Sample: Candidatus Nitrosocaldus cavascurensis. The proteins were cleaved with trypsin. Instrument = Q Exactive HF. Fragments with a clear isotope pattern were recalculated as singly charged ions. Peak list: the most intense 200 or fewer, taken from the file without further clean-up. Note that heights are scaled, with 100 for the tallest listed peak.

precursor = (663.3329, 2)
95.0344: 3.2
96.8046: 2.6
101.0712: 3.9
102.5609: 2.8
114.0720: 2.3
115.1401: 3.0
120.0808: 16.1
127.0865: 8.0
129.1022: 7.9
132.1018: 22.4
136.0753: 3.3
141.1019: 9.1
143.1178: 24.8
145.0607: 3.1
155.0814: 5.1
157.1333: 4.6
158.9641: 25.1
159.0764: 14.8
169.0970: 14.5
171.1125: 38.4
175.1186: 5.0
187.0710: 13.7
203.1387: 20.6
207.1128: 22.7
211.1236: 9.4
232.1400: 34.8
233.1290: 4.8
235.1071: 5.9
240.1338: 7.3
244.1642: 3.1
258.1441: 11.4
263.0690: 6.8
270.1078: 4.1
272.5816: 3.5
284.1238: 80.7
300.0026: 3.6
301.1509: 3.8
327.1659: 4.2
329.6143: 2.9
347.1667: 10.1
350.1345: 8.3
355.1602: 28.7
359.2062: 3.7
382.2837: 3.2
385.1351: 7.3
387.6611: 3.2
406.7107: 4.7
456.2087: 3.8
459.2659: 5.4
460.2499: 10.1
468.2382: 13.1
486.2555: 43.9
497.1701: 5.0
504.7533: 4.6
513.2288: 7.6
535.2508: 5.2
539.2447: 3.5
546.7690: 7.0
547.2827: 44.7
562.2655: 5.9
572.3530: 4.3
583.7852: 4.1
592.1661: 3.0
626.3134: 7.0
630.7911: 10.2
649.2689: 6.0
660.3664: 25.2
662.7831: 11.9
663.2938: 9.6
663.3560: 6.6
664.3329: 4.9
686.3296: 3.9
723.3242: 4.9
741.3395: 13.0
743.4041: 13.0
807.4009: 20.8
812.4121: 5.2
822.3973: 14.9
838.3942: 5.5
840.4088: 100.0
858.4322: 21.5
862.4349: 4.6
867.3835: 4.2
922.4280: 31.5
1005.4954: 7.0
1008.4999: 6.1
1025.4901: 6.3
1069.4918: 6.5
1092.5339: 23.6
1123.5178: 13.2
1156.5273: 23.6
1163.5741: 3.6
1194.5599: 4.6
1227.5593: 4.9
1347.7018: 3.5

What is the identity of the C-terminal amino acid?
It is leucine or isoleucine (L/I).

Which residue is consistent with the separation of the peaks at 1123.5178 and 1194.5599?
The separation is 71.0421, consistent with alanine (A) at residue mass 71.0371.

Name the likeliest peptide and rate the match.
  GPDDKLDVPADAI, 0.99

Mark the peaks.
b8 840.41; internal-PAD 284.12; y5 486.26; internal-PADA 355.16; y1 132.10; y2 203.14; b8-H2O 822.40; b11 1123.52; b7 741.34; a2 127.09; b5 513.23; b4 385.14; b6 626.31; b10 1008.50; b11++ 562.27; a8 812.41; b2 155.08; b7-H2O 723.32; b10++ 504.75; b12 1194.56; b3 270.11; internal-PDDK 456.21

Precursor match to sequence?
We calculate m/z 663.3328, so the error is +0.1 ppm.

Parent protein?
Peptide/opine/nickel ABC uptake transporter, substrate-binding protein (NCAV_0776, A0A2K5AQR5), residues 441 to 453.

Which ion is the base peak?
For m/z 840.4088, the assignment is b8: the first 8 residues (GPDDKLDV), charge 1+.